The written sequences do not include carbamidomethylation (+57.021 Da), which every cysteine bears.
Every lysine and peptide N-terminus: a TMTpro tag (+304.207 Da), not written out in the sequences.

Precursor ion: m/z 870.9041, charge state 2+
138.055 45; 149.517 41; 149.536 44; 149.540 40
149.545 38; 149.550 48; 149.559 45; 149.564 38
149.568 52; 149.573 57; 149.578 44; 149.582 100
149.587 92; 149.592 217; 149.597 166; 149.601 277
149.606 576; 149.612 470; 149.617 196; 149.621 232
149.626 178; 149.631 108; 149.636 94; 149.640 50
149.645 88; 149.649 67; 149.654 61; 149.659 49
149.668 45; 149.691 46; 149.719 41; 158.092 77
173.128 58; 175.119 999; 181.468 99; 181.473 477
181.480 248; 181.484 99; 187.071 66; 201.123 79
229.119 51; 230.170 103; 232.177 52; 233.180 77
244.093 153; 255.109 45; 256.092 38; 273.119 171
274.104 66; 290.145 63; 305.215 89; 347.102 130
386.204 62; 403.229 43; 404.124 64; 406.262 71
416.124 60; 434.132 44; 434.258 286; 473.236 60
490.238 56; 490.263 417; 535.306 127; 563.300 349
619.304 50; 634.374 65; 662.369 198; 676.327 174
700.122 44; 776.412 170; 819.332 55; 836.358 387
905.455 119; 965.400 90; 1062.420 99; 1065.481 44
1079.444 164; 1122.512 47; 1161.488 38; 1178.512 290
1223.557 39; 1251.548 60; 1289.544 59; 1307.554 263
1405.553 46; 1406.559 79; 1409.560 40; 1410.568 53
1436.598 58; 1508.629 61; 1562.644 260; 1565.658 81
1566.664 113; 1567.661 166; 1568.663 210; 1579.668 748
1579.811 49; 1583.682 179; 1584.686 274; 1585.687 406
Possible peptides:
1. EEVNECGESIDR (prob. 50%)
2. EEVNECGESLDR (prob. 50%)
Mass alone cannot separate the I and L versions.
Neutral mass: 1739.794 Da
Fragment ions (best match): y1-NH3 = 158.092, y1 = 175.119, int GES-H2O = 256.092, y2-NH3 = 273.119, int GES = 274.104, y2 = 290.145, whole tag = 305.215, int ECG = 347.102, y3-NH3 = 386.204, y3 = 403.229, int NEC = 404.124, a1 = 406.262, int CGES = 434.132, b1 = 434.258, y4-NH3 = 473.236, y4 = 490.263, a2 = 535.306, b2 = 563.300, y5 = 619.304, a3 = 634.374, b3 = 662.369, y6 = 676.327, b4 = 776.412, y7-NH3 = 819.332, y7 = 836.358, b5 = 905.455, y8 = 965.400, y9-NH3 = 1062.420, b6 = 1065.481, y9 = 1079.444, b7 = 1122.512, y10-NH3 = 1161.488, y10 = 1178.512, a8 = 1223.557, b8 = 1251.548, y11-H2O = 1289.544, y11 = 1307.554

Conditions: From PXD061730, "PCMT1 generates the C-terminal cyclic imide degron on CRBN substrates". Organisms in this study: Homo sapiens and Mus musculus. The sample: run type: fraction series; material: hippocampus; tmt channels: wild type and Crbn knockout mice (4 each); fraction: 10. Proteins were subjected to digestion with trypsin. Run on Orbitrap Eclipse, fragmented with HCD.